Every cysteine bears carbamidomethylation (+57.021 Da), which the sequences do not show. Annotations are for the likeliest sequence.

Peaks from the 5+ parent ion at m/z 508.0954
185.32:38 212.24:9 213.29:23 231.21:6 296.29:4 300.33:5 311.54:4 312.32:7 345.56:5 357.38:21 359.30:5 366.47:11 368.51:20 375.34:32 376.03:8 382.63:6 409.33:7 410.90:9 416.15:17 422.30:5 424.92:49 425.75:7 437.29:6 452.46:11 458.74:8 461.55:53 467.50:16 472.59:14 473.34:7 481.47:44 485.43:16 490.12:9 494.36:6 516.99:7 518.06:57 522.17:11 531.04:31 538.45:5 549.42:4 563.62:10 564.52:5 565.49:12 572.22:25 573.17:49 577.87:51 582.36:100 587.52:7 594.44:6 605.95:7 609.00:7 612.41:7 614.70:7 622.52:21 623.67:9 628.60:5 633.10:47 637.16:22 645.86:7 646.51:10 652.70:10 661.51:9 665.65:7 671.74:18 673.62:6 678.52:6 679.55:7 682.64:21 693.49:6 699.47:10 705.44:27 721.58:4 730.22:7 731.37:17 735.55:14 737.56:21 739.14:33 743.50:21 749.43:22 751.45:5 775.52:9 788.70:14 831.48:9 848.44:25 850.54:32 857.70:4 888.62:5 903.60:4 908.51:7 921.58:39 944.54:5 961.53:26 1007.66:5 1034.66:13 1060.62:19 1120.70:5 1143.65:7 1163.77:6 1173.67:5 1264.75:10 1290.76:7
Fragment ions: b6+ 582.36; y9++ 518.06; y8++ 461.55; y11++ 633.10; b9++ 481.47; y8+ 921.58; a2+ 185.32; y13++ 739.14; y7+ 850.54; b10++ 531.04; y19+++ 705.44; b9+ 961.53; b2+ 213.29; b12++ 637.16; y12++ 682.64; y3+ 357.38; y5+ 622.52; y6++ 368.51; b10+ 1060.62; y18+++ 671.74; y4+ 485.43; y14++ 788.70; y6+ 735.55; y9+ 1034.66; y11+ 1264.75; y17+++ 652.70; y5+ 13C 623.67; y21+++ 775.52; b11++ 587.52; y10+ 1163.77; b9-NH3+ 944.54; b11+ 1173.67; y8-H2O+ 903.60
Proposed peptide: VLPNTGLEHVIVTEIADLHKPLK, almost certain
PTMs: none
Formula: C116H194N30O33
Theoretical neutral mass: 2535.4425 Da
Precursor error: -0.7 ppm
Intensity explained: 53%

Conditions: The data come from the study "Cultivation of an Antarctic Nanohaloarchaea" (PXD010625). Sample conditions: run type: fraction series; organism: Candidatus Nanohaloarchaeum antarcticus with Halorubrum lacusprofundi (enrichment co-culture); material: cells (whole cell protein extract); extract: SDS-PAGE gel slice, in-gel trypsin digest; fraction: gel slice 52-95 kDa. The proteins were cleaved with trypsin. The instrument used was Orbitrap Fusion Lumos. Fragment m/z values are accurate only to about 0.5.